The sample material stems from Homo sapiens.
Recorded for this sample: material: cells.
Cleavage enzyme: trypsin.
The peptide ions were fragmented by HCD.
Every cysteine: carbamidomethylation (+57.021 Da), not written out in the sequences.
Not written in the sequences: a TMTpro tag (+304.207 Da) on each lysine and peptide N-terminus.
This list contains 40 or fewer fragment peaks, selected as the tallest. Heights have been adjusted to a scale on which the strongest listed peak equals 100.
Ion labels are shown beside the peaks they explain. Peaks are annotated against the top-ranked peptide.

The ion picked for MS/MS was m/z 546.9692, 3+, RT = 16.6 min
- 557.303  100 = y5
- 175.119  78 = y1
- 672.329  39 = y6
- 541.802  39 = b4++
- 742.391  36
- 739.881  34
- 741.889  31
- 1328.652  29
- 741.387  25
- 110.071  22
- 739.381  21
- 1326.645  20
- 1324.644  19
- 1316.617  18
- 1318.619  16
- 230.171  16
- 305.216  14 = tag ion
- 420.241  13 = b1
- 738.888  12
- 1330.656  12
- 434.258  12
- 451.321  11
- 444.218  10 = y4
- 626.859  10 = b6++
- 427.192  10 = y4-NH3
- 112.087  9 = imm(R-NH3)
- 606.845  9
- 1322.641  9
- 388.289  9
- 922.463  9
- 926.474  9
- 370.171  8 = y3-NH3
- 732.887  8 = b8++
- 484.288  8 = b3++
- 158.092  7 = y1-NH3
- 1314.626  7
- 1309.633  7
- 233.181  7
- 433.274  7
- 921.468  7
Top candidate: DKDDLGPDR (99%)
Error: -0.7 ppm
Explained intensity: 46%
Backbone bonds with an ion: 6 of 8
Taxon: Homo sapiens
Observed mass: 1637.886 Da
Order taken from the database: K2-D3, P7-D8